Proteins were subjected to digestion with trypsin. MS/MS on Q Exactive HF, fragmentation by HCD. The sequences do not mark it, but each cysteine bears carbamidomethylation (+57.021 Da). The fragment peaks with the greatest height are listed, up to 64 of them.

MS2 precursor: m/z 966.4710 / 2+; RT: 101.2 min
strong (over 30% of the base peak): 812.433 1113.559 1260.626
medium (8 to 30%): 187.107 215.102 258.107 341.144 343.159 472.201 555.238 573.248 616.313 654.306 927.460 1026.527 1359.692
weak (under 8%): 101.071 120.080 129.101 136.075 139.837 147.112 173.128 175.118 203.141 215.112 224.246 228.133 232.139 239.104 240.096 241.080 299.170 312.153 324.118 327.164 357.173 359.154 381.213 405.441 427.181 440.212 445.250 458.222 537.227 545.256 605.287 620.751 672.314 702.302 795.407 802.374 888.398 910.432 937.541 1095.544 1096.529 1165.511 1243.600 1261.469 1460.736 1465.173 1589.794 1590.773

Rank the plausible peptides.
DVQETVFSVDPVGNNVGR, 0.90

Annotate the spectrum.
175.118 y1; 232.139 y2; 445.250 y4; 616.313 y6; 812.433 y8; 927.460 y9; 1026.527 y10; 1113.559 y11; 1260.626 y12; 1359.692 y13; 1460.736 y14; 1589.794 y15; 215.102 b2; 343.159 b3; 472.201 b4; 573.248 b5; 672.314 b6; 215.112 y2-NH3; 910.432 y9-NH3; 1095.544 y11-H2O; 1096.529 y11-NH3; 1243.600 y12-NH3; 555.238 b5-H2O; 654.306 b6-H2O; 888.398 b8-H2O; 187.107 a2; 545.256 a5; 228.133 VQ internal; 240.096 QE-H2O internal; 258.107 QE internal; 312.153 VDP internal; 341.144 QET-H2O internal; 357.173 VQE internal; 359.154 QET internal; 458.222 VQET internal; 101.071 imm(Q); 120.080 imm(F)

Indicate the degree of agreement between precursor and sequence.
The expected m/z is 966.4765, making the error -5.7 ppm.

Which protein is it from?
Protein ACCUMULATION AND REPLICATION OF CHLOROPLASTS 6, chloroplastic (ARC6, Q9FIG9, Arabidopsis thaliana), residues 548 to 565; number of other genes with the same peptide: 4.

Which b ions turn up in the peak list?
b2, b3, b4, b5 and b6.